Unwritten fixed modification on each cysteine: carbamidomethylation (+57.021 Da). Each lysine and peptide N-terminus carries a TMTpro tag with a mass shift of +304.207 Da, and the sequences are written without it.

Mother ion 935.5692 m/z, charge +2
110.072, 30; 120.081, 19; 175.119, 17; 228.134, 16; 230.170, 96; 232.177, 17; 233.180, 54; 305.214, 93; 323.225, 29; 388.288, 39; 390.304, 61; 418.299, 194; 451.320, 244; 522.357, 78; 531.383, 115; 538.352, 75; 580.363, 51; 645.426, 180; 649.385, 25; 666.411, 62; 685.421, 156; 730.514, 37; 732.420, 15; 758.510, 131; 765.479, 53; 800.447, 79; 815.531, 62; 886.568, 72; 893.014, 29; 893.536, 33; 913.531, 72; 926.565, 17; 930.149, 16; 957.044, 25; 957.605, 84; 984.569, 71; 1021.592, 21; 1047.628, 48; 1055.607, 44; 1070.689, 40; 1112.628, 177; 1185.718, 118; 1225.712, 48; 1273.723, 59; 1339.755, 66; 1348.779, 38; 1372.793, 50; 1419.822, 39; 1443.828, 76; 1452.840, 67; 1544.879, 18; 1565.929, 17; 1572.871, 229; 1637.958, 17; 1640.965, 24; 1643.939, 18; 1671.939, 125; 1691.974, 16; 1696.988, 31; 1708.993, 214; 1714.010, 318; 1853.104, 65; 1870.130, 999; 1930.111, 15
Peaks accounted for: y(1) (451.32), y(2) (522.36), y(3) (685.42), y(4) (800.45), y(5) (913.53), y(6) (984.57), y(7) (1055.61), y(8) (1112.63), y(9) (1225.71), y(10) (1339.76), y(11) (1452.84), b(1) (418.30), b(2) (531.38), b(3) (645.43), b(4) (758.51), b(5) (815.53), b(6) (886.57), b(7) (957.61), b(8) (1070.69), b(9) (1185.72), b(10) (1348.78), b(11) (1419.82), a(1) (390.30), a(4) (730.51), precursor-H2O++ (926.57), precursor (1870.13), internal LN (228.13), intact tag (305.21)
Proposed peptide: LLNIGAALDYAK
Posterior probability: 99%
Lower-ranked matches: nothing close
Modified residues: only the fixed ones | Formula: C74[13C]14H146N16[15N]4O23 | Theoretical neutral mass: 1869.1221 Da | Precursor error: +0.9 ppm | Intensity explained: 62% | Cleavages seen: 11 of 11 | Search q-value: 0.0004 | Protein: Collagen alpha-3(VI) chain isoform X1 (COL6A3, A0A9F5IM57) | Species: Python bivittatus | Observed mass: 1869.124 Da

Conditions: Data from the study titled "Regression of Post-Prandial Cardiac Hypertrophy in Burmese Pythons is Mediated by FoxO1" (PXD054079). The sample material stems from Python bivittatus. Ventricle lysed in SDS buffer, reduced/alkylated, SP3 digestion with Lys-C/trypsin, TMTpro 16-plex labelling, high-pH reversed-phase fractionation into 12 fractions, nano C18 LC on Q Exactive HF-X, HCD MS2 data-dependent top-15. Sample details: material: heart ventricle tissue; mixed: pooled feeding timepoints (TMT multiplex). The proteins had been digested by trypsin. Spectra were acquired on Q Exactive HF-X. Fragment peaks have been charge-reduced to 1+ wherever their charge could be determined.